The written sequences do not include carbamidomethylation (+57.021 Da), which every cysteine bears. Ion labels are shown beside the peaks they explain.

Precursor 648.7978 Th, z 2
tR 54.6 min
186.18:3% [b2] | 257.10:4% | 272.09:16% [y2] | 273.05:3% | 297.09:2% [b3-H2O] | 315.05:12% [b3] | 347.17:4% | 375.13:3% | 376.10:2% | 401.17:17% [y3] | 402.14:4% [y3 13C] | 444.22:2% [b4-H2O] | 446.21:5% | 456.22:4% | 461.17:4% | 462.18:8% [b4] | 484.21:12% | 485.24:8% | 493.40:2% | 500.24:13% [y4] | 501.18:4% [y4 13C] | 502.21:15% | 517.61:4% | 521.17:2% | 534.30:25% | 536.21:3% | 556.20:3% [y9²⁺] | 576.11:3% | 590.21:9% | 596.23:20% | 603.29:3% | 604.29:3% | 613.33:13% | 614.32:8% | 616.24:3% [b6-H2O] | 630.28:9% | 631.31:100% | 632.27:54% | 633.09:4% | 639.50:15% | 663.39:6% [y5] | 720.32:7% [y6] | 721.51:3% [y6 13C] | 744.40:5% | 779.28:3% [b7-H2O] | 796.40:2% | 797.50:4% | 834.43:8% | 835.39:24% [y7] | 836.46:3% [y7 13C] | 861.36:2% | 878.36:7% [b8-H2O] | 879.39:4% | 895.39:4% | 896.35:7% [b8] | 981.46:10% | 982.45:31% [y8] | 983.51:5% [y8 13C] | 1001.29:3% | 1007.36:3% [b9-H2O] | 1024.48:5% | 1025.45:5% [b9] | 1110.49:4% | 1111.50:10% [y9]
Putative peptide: NAEFN(deam)GYVEPR 95%
Mods: deamidation on N5
Intensity explained: 34%
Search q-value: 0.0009
Protein match: Spore germination protein (HNR31_003768, A0A7V9ZAC4)
Residues: 102-112
Organism: Thermaerobacillus caldiproteolyticus
Neutral mass: 1295.581 Da

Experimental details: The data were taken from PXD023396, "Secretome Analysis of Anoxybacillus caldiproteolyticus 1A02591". This sample is of Thermaerobacillus caldiproteolyticus origin. The sample: strain: 1A02591; material: culture supernatant (secretome); medium: casein medium (0.3% casein, 0.2% yeast extract, artificial seawater, pH 7.5); time: 12 h growth at 55°C; extract: TCA/acetone precipitated proteins, trypsin digest; genome: JAEILW000000000. The peptides result from digestion with trypsin. The spectra come from LTQ Orbitrap Elite, and fragmentation was by CID. MS2 resolution: low (0.5 m/z tolerance).